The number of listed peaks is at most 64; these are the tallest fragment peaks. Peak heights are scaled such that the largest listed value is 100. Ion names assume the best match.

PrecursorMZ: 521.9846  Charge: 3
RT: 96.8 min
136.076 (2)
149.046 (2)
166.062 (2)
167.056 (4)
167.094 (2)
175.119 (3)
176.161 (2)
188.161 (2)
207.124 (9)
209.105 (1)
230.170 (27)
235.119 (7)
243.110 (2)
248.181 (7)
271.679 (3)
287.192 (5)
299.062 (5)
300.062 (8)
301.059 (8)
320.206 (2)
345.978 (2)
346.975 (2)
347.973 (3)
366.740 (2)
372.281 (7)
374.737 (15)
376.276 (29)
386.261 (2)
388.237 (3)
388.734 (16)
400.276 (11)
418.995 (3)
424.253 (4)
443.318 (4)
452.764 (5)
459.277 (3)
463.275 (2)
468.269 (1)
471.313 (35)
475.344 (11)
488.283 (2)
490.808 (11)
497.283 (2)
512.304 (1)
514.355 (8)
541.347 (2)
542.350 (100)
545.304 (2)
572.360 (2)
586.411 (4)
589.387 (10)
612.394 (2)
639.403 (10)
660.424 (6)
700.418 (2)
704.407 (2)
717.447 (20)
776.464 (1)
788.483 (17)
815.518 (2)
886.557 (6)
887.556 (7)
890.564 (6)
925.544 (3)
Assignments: 207.124 is int PH-CO; 209.105 is int HA; 230.170 is cleaved tag; 235.119 is int PH; 243.110 is int GAN; 287.192 is b1; 372.281 is a2; 376.276 is y1; 388.734 is b6^2; 400.276 is b2; 424.253 is b7^2; 443.318 is a3; 452.764 is b8^2; 463.275 is y7^2; 471.313 is b3; 475.344 is y2; 488.283 is b9^2; 514.355 is a4; 542.350 is b4; 545.304 is b10^2; 572.360 is y3-NH3; 589.387 is y3; 639.403 is b5; 660.424 is y4; 700.418 is y5-NH3; 717.447 is y5; 776.464 is b6; 788.483 is y6; 925.544 is y7
Best hit: [TMT6plex]-GIAAPHAGANVK[TMT6plex], 99%
Modifications: a TMT 6/10/11-plex tag on the N-terminus and a TMT 6/10/11-plex tag on K12; Formula: C64[13C]8H120N18[15N]2O18; Bond coverage: 11 of 11; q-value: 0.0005; Precursor neutral mass: 1562.932 Da; Order not fixed by the main ion series: none

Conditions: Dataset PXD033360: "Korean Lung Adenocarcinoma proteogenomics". Sample from Homo sapiens. Recorded for this sample: material: lung tissue; clinical group: never-smoker lung adenocarcinoma without EGFR or ALK alteration; extract: tryptic peptides, high-pH reversed-phase fraction, global proteome; fraction: 8. The digest was prepared with trypsin. Fragmentation by HCD; spectra measured on Q Exactive.